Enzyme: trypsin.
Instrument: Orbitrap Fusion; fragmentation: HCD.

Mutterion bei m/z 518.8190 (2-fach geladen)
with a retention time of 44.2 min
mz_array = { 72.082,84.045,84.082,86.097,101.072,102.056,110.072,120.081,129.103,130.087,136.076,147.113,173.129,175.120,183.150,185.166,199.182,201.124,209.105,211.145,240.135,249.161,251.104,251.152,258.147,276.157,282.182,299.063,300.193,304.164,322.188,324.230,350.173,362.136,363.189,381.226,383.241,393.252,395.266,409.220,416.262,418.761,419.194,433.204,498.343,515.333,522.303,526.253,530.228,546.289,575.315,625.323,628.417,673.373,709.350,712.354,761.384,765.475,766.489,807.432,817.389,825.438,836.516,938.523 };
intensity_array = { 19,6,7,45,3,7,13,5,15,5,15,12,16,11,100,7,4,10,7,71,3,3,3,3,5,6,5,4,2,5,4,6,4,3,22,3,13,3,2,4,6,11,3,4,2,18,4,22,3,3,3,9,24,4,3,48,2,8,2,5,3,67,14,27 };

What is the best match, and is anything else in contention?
{"TVAHLVGALR": "99%"}

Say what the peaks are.
V immonium = 72.082; L/I immonium = 86.097; H immonium = 110.072; a2 = 173.129; y1 = 175.120; b2 = 201.124; AHL internal = 322.188; a4 = 381.226; y7++ = 383.241; b4 = 409.220; y4 = 416.262; y8++ = 418.761; y5 = 515.333; b5 = 522.303; y6 = 628.417; y7 = 765.475; y8 = 836.516